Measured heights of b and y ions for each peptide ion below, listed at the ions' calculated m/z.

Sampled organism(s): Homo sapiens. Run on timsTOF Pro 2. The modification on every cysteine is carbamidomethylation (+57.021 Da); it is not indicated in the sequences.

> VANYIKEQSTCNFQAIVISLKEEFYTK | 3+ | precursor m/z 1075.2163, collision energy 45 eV
687.335 52 y5
689.398 50 b6
735.416 56 y12^2
816.377 39 y6
818.441 42 b7
842.393 76 b14^2
877.912 100 b15^2
934.454 51 b16^2
944.472 48 y7
946.499 14 b8
1084.046 33 b19^2
1139.575 31 y19^2
1144.589 64 y9
1203.604 67 y20^2
1257.672 37 y10
1333.678 58 b23^2
1356.741 21 y11
1408.653 33 b12
1539.268 82 b26^2

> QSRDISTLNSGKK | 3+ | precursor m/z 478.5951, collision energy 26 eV
275.208 58 y2
332.229 39 y3
394.698 48 b7^2
419.261 45 y4
487.226 37 b4
533.304 89 y5
551.778 42 b10^2
600.310 49 b5
646.388 50 y6
653.360 5 y12^2
687.342 43 b6
747.436 57 y7
788.390 100 b7
834.468 52 y8
901.474 31 b8
947.552 42 y9

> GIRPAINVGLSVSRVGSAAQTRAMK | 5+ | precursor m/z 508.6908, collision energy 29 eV
411.253 100 b8^2
439.764 56 b9^2
495.304 45 b5
560.301 47 y11^2
606.339 35 y5
681.867 72 y13^2
722.431 10 b7
731.401 52 y14^2
734.398 29 y6
774.917 36 y15^2
805.435 28 y7
878.521 39 b9

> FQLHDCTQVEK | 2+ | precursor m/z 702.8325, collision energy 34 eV
276.134 9 b2
276.155 79 y2
375.224 52 y3
389.218 97 b3
503.282 94 y4
526.277 100 b4
604.330 61 y5
641.304 92 b5
764.361 47 y6
801.335 65 b6
879.388 37 y7
1016.447 54 y8
1030.441 46 b8
1129.510 77 b9
1129.531 83 y9
1258.552 52 b10

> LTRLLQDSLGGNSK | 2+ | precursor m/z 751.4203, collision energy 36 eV
405.209 44 y4
484.324 46 b4
597.408 33 b5
662.347 100 y7
725.467 7 b6
777.374 33 y8
840.494 86 b7
905.432 34 y9
927.526 26 b8
1018.516 60 y10
1040.610 43 b9
1154.653 38 b11
1287.702 40 y12
1355.728 28 b13

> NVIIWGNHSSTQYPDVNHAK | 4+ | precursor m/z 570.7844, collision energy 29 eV
327.203 20 b3
355.209 21 y3
390.704 37 y7^2
440.287 16 b4
469.252 19 y4
472.235 29 y8^2
568.320 15 y5
605.304 18 b11^2
626.366 24 b5
630.304 5 y11^2
683.347 24 y6
742.350 19 y13^2
780.400 100 y7
797.430 22 b7
827.882 22 y15^2
920.922 46 y16^2
943.463 17 y8
977.464 16 y17^2
1071.522 9 y9
1259.601 11 y11
1337.660 15 b12
1483.692 10 y13

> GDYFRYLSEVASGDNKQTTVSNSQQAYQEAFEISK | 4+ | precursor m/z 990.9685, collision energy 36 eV
234.145 79 y2
347.229 65 y3
476.271 33 y4
557.774 79 y9^2
593.293 56 y10^2
615.793 100 b10^2
623.340 96 y5
651.312 40 b11^2
657.322 69 y11^2
694.377 39 y6
694.828 99 b12^2
721.352 96 y12^2
764.868 63 y13^2
821.889 57 y14^2
823.420 55 y7
915.436 75 b7
951.478 31 y8
965.463 35 y17^2
1016.474 25 b18^2
1066.998 55 b19^2
1114.542 56 y9
1116.532 45 b20^2
1160.048 28 b21^2
1185.579 37 y10
1217.069 67 b22^2
1230.579 29 b10
1260.585 31 b23^2
1287.109 46 y23^2
1313.637 34 y11
1324.615 42 b24^2
1366.144 40 y25^2
1388.644 20 b25^2
1388.648 34 b12
1424.163 51 b26^2
1441.696 31 y12
1528.728 36 y13

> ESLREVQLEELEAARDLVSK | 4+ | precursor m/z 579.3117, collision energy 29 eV
333.213 32 y3
421.722 41 b7^2
446.297 36 y4
486.267 14 b4
494.775 93 y9^2
542.785 34 b9^2
551.317 100 y10^2
561.324 24 y5
615.310 40 b5
615.838 91 y11^2
680.359 80 y12^2
714.378 62 b6
736.901 90 y13^2
788.462 25 y7
799.407 19 b14^2
800.931 34 y14^2
842.437 43 b7
850.465 54 y15^2
859.500 26 y8
955.521 22 b8
988.542 43 y9
1049.579 15 y18^2
1101.626 28 y10
1213.606 36 b10
1230.669 7 y11
1359.711 15 y12

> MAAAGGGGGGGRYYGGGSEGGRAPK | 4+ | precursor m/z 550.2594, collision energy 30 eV
244.166 34 y2
274.122 56 b3
293.177 58 y6^2
315.203 40 y3
345.159 33 b4
357.698 54 y7^2
401.214 75 y8^2
429.725 42 y9^2
450.709 67 b12^2
458.236 28 y10^2
486.746 21 y11^2
528.325 26 y5
568.278 11 y12^2
585.347 100 y6
642.283 56 b15^2
714.389 51 y7
727.860 35 y14^2
756.371 20 y15^2
784.882 37 y16^2
801.421 24 y8
813.393 69 y17^2
841.903 54 y18^2
858.443 31 y9
870.414 62 y19^2
898.925 63 y20^2
915.464 25 y10
927.435 49 y21^2
962.954 36 y22^2
972.486 20 y11
1063.474 3 b13